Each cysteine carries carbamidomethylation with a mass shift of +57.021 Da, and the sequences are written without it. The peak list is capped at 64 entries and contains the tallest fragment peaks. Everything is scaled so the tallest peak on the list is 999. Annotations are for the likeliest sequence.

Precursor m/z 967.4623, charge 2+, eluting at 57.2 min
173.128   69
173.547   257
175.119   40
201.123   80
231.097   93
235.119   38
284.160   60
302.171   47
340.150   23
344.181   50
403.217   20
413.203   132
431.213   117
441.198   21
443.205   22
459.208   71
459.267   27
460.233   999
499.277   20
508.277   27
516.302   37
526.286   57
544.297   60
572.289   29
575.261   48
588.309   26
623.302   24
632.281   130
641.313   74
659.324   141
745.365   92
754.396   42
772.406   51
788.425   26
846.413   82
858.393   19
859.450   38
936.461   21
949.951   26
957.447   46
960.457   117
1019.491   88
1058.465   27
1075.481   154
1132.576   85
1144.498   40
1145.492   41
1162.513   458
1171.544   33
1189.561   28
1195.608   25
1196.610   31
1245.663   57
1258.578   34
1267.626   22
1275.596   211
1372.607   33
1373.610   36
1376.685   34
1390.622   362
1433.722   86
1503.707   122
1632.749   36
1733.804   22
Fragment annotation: 175.12 = y1; 460.23 = y4; 575.26 = y5; 632.28 = y6; 745.37 = y7; 846.41 = y8; 960.46 = y9; 1075.48 = y10; 1162.51 = y11; 1275.60 = y12; 1390.62 = y13; 1503.71 = y14; 1632.75 = y15; 1733.80 = y16; 201.12 = b2; 302.17 = b3; 431.21 = b4; 544.30 = b5; 659.32 = b6; 772.41 = b7; 1189.56 = b11; 443.21 = y4-NH3; 1058.47 = y10-NH3; 1144.50 = y11-H2O; 1145.49 = y11-NH3; 1258.58 = y12-NH3; 1372.61 = y13-H2O; 1373.61 = y13-NH3; 858.39 = y16-H2O^2; 284.16 = b3-H2O; 413.20 = b4-H2O; 526.29 = b5-H2O; 641.31 = b6-H2O; 754.40 = b7-H2O; 1171.54 = b11-H2O; 173.13 = a2; 403.22 = a4; 516.30 = a5; 231.10 = internal-TE; 344.18 = internal-LTE; 459.21 = internal-TELD
Possible identities:
- SLTELDLSDNTLGDPGMR 0.99
Elemental formula: C79H132N22O32S; Error: +0.1 ppm; Protein: NACHT, LRR and PYD domains-containing protein 3 (Nlrp3, Q8R4B8); Stretches of unproven order: S1-L2, P15-M17

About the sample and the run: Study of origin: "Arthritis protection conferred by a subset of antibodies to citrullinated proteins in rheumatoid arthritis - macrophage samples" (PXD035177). Derived from Mus musculus. The study tests whether monoclonal anti-citrullinated protein antibodies from rheumatoid arthritis patients are pathogenic or protective in mouse arthritis models. For this dataset, proteins from LPS-stimulated mouse macrophages were immunoprecipitated with biotinylated monoclonal antibodies (E4, the L2 antibody and the E4 mutant) to compare which proteins each antibody binds. Experimental condition: material: macrophage protein extract; treatment: LPS stimulation overnight; dose: 500 ng/ml LPS; extract: immunoprecipitation with biotinylated monoclonal antibody. Cleaved with trypsin. MS instrument: Orbitrap Fusion Lumos | fragmentation: HCD.